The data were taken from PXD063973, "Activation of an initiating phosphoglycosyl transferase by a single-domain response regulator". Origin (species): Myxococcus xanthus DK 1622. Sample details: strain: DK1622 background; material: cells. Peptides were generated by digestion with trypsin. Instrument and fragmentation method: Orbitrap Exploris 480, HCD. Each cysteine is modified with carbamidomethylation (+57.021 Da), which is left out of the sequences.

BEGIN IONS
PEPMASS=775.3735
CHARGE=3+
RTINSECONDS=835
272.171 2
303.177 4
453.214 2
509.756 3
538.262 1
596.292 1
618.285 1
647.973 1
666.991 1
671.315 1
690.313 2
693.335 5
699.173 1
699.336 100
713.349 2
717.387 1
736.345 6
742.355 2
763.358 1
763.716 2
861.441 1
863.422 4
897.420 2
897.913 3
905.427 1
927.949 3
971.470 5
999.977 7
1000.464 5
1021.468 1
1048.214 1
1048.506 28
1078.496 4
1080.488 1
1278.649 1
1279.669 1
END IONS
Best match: VEPGSEGSRPHIGCGSTLAEQR
Confidence: confident, 99%
Not ruled out: -
PTMs: only the fixed ones
Chemical formula: C94H154N32O35S
Calculated monoisotopic mass: 2323.0975 Da
Precursor error: +0.5 ppm
Share of listed intensity explained: 79%
Protein's organism: Myxococcus xanthus
Residues the ladder does not order: G7-R9, P10-H11, G15-S16, T17-E20, Q21-R22
Fragment ions: 303.177 [y2], 596.292 [y11^2], 699.336 [y20^3], 713.349 [y13^2], 717.387 [y6], 742.355 [y21^3], 861.441 [y8], 863.422 [y16^2], 927.949 [y17^2], 971.470 [y18^2], 999.977 [y19^2], 1021.468 [y9], 1048.506 [y20^2], 1078.496 [y10]